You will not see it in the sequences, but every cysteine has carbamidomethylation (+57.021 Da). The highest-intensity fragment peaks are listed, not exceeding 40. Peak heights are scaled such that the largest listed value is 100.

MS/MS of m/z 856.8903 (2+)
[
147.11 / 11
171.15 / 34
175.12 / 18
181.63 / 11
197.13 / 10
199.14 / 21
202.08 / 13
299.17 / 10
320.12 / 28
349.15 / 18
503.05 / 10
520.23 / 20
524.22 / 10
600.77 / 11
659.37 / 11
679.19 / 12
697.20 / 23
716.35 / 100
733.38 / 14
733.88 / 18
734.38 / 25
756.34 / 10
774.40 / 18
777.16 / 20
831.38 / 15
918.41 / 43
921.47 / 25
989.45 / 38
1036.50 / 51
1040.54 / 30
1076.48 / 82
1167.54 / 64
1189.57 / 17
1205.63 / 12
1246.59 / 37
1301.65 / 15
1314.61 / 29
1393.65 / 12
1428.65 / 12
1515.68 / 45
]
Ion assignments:
- y1, 175.12
- y4, 520.23
- y6, 716.35
- y7, 831.38
- y8, 918.41
- y9, 989.45
- y10, 1076.48
- y11, 1189.57
- y12, 1246.59
- y13, 1393.65
- b3, 320.12
- b5, 524.22
- PV internal, 197.13
Best hit: DGFFGLSASDPVGCQR [high, 99%]
Modifications: only the fixed ones; Theoretical neutral mass: 1711.7624 Da; Precursor error: +2.1 ppm; Bonds covered: 10 of 15; Taxon: Cricetulus griseus; Measured neutral mass: 1711.766 Da
Likely interfering peptide: VVSNFMDFDENGVLK, 2+, precursor 857.41. Ions: y1 147.11, b2 199.14, y6 659.37, y7 774.40, y8 921.47, y9 1036.50, y10 1167.54, y11 1314.61, y12 1428.65, y13 1515.68

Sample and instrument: The sample comes from Cricetulus griseus. Sample conditions: strain: CHO-K1GS (non-antibody producing); material: cell pellet; medium: CD FortiCHO with 4 mM L-glutamine; treatment: cycloheximide before harvest; dose: 100 µg/ml for 5 min; time: 96 h (exponential phase). Proteolysis was carried out with trypsin. The mass spectrometer used was Orbitrap Eclipse, with HCD as the fragmentation method.